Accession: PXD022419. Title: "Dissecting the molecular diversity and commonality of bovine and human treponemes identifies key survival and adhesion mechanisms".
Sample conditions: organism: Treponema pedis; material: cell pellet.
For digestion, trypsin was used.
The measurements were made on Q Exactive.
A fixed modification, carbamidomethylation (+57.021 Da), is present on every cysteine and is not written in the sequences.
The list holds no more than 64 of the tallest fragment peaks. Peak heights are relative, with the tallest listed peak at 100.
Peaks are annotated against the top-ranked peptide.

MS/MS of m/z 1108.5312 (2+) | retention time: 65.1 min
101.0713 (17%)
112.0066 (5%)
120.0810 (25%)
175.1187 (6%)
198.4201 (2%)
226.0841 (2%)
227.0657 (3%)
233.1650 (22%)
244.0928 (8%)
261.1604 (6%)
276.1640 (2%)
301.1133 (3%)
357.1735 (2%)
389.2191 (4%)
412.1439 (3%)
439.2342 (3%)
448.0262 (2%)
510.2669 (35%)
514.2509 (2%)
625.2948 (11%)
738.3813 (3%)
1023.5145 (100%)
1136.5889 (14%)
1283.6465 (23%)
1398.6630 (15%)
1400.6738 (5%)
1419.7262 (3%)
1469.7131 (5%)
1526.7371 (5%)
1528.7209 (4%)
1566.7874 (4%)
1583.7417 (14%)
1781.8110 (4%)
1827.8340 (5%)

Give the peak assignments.
175.1187  y1 +R
276.1640  y2 +T
439.2342  y3 +Y
510.2669  y4 +A
625.2948  y5 +D
738.3813  y6 +I
1023.5145  y9 +PST
1136.5889  y10 +L
1283.6465  y11 +F
1398.6630  y12 +D
1469.7131  y13 +A
1526.7371  y14 +G
1583.7417  y15 +G
1827.8340  y17 +DE
261.1604  b2 +FL
389.2191  b3 +Q
233.1650  a2
244.0928  internal QD
301.1133  internal GGAD
357.1735  internal LQD
514.2509  internal PSTID
101.0713  imm(Q)
120.0810  imm(F)

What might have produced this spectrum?
FLQDEGGADFLPSTIDAYTR (confidence 99%)

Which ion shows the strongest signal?
m/z: 1023.5145 | Ion: y9 | Description: the last 9 residues (PSTIDAYTR), charge 1+